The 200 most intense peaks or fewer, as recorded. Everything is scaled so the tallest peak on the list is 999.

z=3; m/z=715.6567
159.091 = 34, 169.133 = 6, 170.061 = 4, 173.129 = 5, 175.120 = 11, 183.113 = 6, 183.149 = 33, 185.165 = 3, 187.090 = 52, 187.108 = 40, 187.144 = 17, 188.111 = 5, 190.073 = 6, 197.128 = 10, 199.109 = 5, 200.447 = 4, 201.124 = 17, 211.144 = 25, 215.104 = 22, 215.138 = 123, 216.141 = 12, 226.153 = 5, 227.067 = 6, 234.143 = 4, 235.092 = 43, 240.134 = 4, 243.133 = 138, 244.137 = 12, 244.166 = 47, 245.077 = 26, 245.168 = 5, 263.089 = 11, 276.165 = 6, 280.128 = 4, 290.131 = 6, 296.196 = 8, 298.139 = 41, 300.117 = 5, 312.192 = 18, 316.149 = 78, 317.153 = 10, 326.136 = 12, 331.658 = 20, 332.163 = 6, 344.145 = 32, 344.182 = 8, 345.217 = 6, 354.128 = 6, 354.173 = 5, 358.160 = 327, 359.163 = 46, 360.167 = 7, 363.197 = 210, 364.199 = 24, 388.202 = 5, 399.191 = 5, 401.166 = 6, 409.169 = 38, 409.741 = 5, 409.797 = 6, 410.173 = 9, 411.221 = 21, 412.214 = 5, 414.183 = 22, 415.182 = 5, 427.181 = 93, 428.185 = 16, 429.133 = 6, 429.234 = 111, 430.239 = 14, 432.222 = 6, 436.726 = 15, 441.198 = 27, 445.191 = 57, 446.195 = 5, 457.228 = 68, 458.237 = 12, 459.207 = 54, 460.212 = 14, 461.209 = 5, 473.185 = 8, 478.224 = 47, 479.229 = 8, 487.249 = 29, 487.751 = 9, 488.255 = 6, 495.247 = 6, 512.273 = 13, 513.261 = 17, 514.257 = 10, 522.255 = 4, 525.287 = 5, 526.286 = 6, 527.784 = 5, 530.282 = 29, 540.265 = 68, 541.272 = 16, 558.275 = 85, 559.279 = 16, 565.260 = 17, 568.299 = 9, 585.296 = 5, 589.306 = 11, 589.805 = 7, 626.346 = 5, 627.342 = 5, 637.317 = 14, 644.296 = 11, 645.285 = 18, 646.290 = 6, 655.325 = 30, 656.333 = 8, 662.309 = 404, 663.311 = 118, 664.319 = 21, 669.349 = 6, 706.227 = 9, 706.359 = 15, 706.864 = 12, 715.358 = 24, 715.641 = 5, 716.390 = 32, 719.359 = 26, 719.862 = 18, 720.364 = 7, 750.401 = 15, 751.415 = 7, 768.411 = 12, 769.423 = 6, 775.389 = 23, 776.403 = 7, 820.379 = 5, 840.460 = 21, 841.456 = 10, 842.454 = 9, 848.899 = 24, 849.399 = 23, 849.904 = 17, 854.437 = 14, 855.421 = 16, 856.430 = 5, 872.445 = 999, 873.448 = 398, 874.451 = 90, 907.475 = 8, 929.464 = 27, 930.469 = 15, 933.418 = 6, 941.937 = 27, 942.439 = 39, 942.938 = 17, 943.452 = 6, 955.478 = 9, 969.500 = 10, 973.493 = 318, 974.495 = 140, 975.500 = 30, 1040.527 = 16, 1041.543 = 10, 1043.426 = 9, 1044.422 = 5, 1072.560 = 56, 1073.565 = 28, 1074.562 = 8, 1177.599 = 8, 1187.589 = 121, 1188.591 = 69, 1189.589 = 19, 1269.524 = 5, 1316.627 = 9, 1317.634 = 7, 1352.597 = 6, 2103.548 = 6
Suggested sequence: MMWGSDPYHAEPQQAATPK
Estimated probability: 0.90
Elemental formula: C94H137N25O29S2 | Calculated monoisotopic mass: 2143.9455 Da | Mass error: +1.3 ppm | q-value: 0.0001 | Protein: Protein PRRC2C (Prrc2c, Q3TLH4) | Protein positions: 781-799 | Taxon: Mus musculus | Precursor neutral mass: 2143.948 Da | Residues whose order the peaks leave open: S5-D6, P7-Y8, P12-A16, P18-K19
Fragment ions: 159.091 -> Imm-W, 226.153 -> y2-H2O, 235.092 -> a2, 244.166 -> y2, 245.077 -> b2-H2O, 245.168 -> y2 isotope, 263.089 -> b2, 280.128 -> AEP-H2O internal, 298.139 -> AEP internal, 300.117 -> SDP internal, 345.217 -> y3, 363.197 -> y7-H2O²⁺, 412.214 -> y8-NH3²⁺, 589.306 -> y11²⁺, 589.805 -> y11²⁺ isotope, 662.309 -> y12-NH3²⁺, 719.359 -> y13²⁺, 719.862 -> y13²⁺ isotope, 720.364 -> y13²⁺ 2nd isotope, 820.379 -> y15²⁺, 840.460 -> y8, 841.456 -> y8 isotope, 842.454 -> y8 2nd isotope, 848.899 -> y16²⁺, 849.399 -> y16²⁺ isotope, 849.904 -> y16²⁺ 2nd isotope, 933.418 -> y17-NH3²⁺, 941.937 -> y17²⁺, 942.439 -> y17²⁺ isotope, 942.938 -> y17²⁺ 2nd isotope, 969.500 -> y9, 1040.527 -> y10, 1177.599 -> y11
Probably mixed in: IEDVTPIPSDSTR [z=2] - 175.120 -> y1, 243.133 -> b2, 276.165 -> y2, 358.160 -> b3, 457.228 -> b4, 478.224 -> y4, 558.275 -> b5, 565.260 -> y5, 768.411 -> b7, 775.389 -> y7, 872.445 -> y8, 973.493 -> y9, 1072.560 -> y10, 1187.589 -> y11, 1316.627 -> y12

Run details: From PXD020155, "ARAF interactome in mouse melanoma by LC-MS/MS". This sample is of Mus musculus origin. The sample: strain: NRAS-mutated mouse melanoma cells; material: cultured melanoma cells; medium: HAM F-12 with 10% fetal bovine serum; extract: anti-ARAF immunoprecipitation, on-bead tryptic digest. For digestion, trypsin was used. The peptide ions were fragmented by HCD; the mass spectrometer was Q Exactive HF-X.